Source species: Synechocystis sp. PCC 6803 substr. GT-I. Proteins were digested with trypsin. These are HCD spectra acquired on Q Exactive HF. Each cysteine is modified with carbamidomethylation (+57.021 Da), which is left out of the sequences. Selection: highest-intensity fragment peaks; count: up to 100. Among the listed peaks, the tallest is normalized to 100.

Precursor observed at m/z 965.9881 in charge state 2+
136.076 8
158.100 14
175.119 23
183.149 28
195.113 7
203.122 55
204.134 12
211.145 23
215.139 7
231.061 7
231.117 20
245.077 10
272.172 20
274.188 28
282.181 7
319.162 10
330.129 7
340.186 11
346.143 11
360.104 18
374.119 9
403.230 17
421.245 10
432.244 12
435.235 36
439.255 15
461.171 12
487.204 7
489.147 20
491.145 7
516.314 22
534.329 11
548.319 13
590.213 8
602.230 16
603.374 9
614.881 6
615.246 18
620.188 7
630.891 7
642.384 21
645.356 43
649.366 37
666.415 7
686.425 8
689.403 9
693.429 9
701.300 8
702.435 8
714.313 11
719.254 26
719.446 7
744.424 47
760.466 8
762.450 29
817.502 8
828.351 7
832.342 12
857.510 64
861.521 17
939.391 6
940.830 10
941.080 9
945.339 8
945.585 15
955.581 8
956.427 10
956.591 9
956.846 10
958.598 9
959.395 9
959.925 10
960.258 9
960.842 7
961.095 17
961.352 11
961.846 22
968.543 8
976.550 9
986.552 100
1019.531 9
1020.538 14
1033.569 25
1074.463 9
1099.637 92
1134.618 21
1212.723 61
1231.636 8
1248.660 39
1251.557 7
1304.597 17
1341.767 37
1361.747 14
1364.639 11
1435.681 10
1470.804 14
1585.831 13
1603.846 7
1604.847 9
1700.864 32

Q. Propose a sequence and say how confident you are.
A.
* MVDDEELLELVELEVR (prob. 0.99)

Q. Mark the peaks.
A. 175.119 y1; 203.122 a2; 231.061 int(DD); 231.117 b2; 245.077 int(DE); 274.188 y2; 330.129 int(VDD); 346.143 b3; 360.104 int(DDE); 374.119 int(DEE); 403.230 y3; 461.171 b4; 487.204 int(DEEL); 489.147 int(DDEE); 516.314 y4; 590.213 b5; 645.356 y5; 719.254 b6; 744.424 y6; 832.342 b7; 857.510 y7; 968.543 y8-H2O; 986.552 y8; 1074.463 b9; 1099.637 y9; 1212.723 y10; 1341.767 y11; 1470.804 y12; 1585.831 y13; 1700.864 y14